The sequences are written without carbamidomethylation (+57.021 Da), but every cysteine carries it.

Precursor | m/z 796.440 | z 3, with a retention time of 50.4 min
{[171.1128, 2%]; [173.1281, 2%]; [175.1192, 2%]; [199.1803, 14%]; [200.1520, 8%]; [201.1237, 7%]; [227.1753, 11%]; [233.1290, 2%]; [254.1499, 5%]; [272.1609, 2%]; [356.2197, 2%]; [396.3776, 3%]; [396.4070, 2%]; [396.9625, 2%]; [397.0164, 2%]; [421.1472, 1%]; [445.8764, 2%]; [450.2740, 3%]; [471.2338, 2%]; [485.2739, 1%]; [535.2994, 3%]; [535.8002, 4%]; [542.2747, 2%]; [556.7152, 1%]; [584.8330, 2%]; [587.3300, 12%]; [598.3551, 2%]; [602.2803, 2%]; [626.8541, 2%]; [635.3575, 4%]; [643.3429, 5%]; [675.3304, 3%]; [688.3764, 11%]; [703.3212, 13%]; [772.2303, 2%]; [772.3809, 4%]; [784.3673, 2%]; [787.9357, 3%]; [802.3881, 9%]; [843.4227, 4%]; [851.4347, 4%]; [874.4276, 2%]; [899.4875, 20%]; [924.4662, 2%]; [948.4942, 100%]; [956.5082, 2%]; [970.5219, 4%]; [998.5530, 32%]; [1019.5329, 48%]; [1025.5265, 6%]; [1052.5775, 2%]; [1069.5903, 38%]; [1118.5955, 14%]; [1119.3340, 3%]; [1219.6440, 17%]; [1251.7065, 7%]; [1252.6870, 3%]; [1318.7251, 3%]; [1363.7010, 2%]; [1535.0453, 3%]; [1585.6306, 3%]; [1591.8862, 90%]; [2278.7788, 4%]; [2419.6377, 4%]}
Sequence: ILEGGKTEAVAVTVAPYTHGFVK
Confidence: secure, 99%
Other possibilities: none in contention
Mods: none
Formula: C110H175N27O32
Calculated monoisotopic mass: 2386.2896 Da
Matched intensity: 66%
Assigned peaks: internal AV = 171.1128; internal VT-CO = 173.1281; a2 = 199.1803; internal VT = 201.1237; b2 = 227.1753; internal AVT-H2O = 254.1499; internal AVT = 272.1609; b3 = 356.2197; y4 = 450.2740; b11^2+ = 535.2994; b12^2+ = 584.8330; y5 = 587.3300; b6 = 598.3551; b13^2+ = 635.3575; y6 = 688.3764; internal PYTHGF = 703.3212; y7 = 851.4347; b9 = 899.4875; y8 = 948.4942; b10 = 998.5530; y9 = 1019.5329; b11-NH3 = 1052.5775; b11 = 1069.5903; y10 = 1118.5955; y11 = 1219.6440; b13-H2O = 1251.7065; b13-NH3 = 1252.6870; y12 = 1318.7251

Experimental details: Recorded for this sample: organism: Treponema phagedenis; material: cell pellet. Proteolysis: trypsin. Acquired on Q Exactive.